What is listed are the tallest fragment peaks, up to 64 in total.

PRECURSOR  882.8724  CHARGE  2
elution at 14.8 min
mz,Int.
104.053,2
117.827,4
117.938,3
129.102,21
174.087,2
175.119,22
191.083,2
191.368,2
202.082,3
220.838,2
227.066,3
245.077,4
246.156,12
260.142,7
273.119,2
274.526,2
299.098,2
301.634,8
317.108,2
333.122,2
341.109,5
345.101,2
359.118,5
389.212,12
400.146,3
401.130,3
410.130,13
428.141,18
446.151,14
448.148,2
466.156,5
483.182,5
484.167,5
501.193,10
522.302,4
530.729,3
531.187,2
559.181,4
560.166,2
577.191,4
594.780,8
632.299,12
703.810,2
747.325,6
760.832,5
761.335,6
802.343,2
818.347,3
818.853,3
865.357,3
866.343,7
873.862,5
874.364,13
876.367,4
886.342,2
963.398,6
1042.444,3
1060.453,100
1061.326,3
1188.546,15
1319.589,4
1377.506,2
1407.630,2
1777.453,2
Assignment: EDNSMKPSEDQDVDR (prob. 0.99)
Molecular formula: C68H109N21O32S; Precursor error: +1.9 ppm; Matched intensity: 74%; Bonds covered: 12 of 14; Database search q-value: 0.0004; Observed mass: 1763.730 Da; Order not shown by the fragments: Q11-D12, V13-D14
Identified fragments: 175.119 is y1, 389.212 is y3, 632.299 is y5, 747.325 is y6, 876.367 is y7, 963.398 is y8, 1060.453 is y9, 530.729 is y9++, 1188.546 is y10, 594.780 is y10++, 1319.589 is y11, 703.810 is y12++, 760.832 is y13++, 818.347 is y14++, 245.077 is b2, 359.118 is b3, 446.151 is b4, 577.191 is b5, 802.343 is b7, 273.119 is y2-NH3, 1042.444 is y9-H2O, 227.066 is b2-H2O, 341.109 is b3-H2O, 428.141 is b4-H2O, 559.181 is b5-H2O, 560.166 is b5-NH3, 501.193 is b9-NH3++, 873.862 is prec-H2O++, 874.364 is prec-NH3++, 174.087 is internal NS-CO, 202.082 is internal NS, 260.142 is internal MK, 299.098 is internal DNS-H2O, 317.108 is internal DNS, 333.122 is internal NSM, 448.148 is internal DNSM, 104.053 is imm M, 761.335 is y13++ 13C, 818.853 is y14++ 13C

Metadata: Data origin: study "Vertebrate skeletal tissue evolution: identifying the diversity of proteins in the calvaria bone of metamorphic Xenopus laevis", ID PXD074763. Species of origin: Xenopus laevis. Recorded for this sample: material: calvaria bone (frontoparietal); time: stage NF60 (metamorphic tadpole). The peptides come from proteins digested with trypsin. MS/MS on Q Exactive HF-X, fragmentation by HCD.